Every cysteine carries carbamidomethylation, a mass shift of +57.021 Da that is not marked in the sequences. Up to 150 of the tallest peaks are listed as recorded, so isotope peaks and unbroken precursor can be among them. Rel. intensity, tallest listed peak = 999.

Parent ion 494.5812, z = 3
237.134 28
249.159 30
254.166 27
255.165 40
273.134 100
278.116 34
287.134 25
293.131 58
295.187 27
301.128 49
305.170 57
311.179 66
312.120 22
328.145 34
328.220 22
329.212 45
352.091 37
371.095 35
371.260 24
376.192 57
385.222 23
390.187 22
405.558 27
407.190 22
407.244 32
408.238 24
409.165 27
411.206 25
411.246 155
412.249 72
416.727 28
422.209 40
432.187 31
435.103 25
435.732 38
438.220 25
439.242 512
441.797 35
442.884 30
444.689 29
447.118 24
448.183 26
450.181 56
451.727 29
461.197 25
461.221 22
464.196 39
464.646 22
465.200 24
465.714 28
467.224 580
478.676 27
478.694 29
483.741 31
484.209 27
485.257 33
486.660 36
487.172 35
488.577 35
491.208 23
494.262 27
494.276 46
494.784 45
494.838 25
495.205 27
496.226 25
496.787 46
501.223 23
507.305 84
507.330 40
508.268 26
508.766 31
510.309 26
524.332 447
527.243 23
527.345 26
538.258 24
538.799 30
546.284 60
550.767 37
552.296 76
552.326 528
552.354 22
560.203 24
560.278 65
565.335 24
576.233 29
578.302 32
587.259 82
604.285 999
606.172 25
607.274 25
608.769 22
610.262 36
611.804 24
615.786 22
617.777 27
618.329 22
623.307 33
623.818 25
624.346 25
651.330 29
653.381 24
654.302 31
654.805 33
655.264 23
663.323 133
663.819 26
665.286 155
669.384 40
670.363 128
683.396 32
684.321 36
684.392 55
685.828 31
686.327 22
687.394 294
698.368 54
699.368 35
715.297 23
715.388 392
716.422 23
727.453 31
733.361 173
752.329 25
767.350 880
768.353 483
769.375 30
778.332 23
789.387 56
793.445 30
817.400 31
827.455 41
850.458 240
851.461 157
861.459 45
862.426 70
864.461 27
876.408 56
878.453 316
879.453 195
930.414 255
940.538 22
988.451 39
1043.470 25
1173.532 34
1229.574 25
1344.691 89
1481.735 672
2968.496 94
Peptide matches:
* RPGQIYYHYER, very high, 99%
PTMs: none
Chemical formula: C68H96N20O18
Calculated mass: 1480.7211 Da
Error: +0.4 ppm
Matched intensity: 65%
Cleavages seen: 7 of 10
Precursor neutral mass: 1480.722 Da
Order not shown by the fragments: P2-G3, Y9-R11
Identified fragments: 237.13 -> b2-NH3, 273.13 -> internal YH-CO, 287.13 -> y2-NH3, 301.13 -> internal YH, 311.18 -> b3, 411.25 -> a4, 412.25 -> a4 13C, 422.21 -> b4-NH3, 439.24 -> b4, 464.20 -> internal YYH, 465.20 -> internal YYH 13C, 465.71 -> y6(2+), 467.22 -> y3, 488.58 -> prec-H2O(3+), 524.33 -> a5, 552.33 -> b5, 587.26 -> y4-NH3, 604.29 -> y4, 654.81 -> y10-NH3(2+), 663.32 -> y10(2+), 663.82 -> y10(2+) 13C, 687.39 -> a6, 698.37 -> b6-NH3, 699.37 -> b6-NH3 13C, 715.39 -> b6, 767.35 -> y5, 768.35 -> y5 13C, 850.46 -> a7, 851.46 -> a7 13C, 878.45 -> b7, 879.45 -> b7 13C, 930.41 -> y6, 1481.74 -> prec

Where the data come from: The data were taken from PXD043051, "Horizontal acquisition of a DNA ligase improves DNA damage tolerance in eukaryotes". Origin (species): Adineta vaga. Sample conditions: material: whole animal soluble protein extract. enzyme=trypsin. Instrument used: timsTOF Pro.